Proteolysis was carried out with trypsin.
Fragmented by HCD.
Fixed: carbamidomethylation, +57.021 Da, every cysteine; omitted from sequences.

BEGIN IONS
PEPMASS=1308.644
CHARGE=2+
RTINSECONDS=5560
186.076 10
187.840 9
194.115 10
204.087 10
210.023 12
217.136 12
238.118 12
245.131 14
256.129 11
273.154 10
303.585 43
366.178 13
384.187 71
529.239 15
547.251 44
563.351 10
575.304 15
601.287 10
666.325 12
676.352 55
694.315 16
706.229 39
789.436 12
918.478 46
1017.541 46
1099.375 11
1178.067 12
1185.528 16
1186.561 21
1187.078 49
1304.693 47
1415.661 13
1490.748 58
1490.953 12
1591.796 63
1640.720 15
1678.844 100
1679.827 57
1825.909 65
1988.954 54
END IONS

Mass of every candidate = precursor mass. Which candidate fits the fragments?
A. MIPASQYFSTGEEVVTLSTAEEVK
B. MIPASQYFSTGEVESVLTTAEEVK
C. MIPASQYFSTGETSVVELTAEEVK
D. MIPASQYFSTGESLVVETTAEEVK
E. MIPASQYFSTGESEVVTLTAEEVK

Chosen: C (MIPASQYFSTGETSVVELTAEEVK). The b and y ions that match come to 10 for A, 10 for B, 13 for C, 10 for D and 11 for E.

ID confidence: 99%
Peak labels: 217.136 -> a2, 238.118 -> internal-PAS-H2O, 245.131 -> b2, 256.129 -> internal-PAS, 384.187 -> internal-PASQ, 547.251 -> internal-PASQY, 575.304 -> y5, 676.352 -> y6, 694.315 -> internal-PASQYF, 789.436 -> y7, 918.478 -> y8, 1017.541 -> y9, 1178.067 -> y22-NH3²⁺, 1186.561 -> y22²⁺, 1304.693 -> y12, 1490.748 -> y14, 1591.796 -> y15, 1678.844 -> y16, 1825.909 -> y17, 1988.954 -> y18